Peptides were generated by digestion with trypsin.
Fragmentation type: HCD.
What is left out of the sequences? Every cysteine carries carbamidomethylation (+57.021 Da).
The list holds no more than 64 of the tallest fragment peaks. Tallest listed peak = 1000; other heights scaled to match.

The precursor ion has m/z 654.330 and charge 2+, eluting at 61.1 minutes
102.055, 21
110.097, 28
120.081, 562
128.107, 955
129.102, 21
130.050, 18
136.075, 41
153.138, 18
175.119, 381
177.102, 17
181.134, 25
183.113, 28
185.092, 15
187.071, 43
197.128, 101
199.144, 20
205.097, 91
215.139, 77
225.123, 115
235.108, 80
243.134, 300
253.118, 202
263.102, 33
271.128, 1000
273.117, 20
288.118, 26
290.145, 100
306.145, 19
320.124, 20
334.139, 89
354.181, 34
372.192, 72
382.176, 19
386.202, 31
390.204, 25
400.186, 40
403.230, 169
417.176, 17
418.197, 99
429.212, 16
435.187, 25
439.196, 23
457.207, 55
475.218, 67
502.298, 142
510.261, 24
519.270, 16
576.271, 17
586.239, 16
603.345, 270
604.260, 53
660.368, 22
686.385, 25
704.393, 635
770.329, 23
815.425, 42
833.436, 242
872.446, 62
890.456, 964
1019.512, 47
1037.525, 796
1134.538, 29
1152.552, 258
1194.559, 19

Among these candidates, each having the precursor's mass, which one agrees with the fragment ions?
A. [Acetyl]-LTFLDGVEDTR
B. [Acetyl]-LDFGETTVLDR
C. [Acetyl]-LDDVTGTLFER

Which one? B, [Acetyl]-LDFGETTVLDR.

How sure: 99%
Fragment ions:
* 102.055 = imm(E)
* 120.081 = imm(F)
* 128.107 = a_1
* 175.119 = y_1
* 177.102 = internal FG-CO
* 187.071 = internal GE
* 205.097 = internal FG
* 235.108 = internal DF-CO
* 243.134 = a_2
* 253.118 = b_2-H2O
* 263.102 = internal DF
* 271.128 = b_2
* 273.117 = y_2-NH3
* 288.118 = internal GET
* 290.145 = y_2
* 320.124 = internal DFG
* 334.139 = internal FGE
* 386.202 = y_3-NH3
* 390.204 = a_3
* 400.186 = b_3-H2O
* 403.230 = y_3
* 418.197 = b_3
* 435.187 = internal FGET
* 457.207 = b_4-H2O
* 475.218 = b_4
* 502.298 = y_4
* 510.261 = y_9-H2O++
* 519.270 = y_9++
* 603.345 = y_5
* 604.260 = b_5
* 686.385 = y_6-H2O
* 704.393 = y_6
* 815.425 = y_7-H2O
* 833.436 = y_7
* 872.446 = y_8-H2O
* 890.456 = y_8
* 1019.512 = y_9-H2O
* 1037.525 = y_9
* 1134.538 = y_10-H2O
* 1152.552 = y_10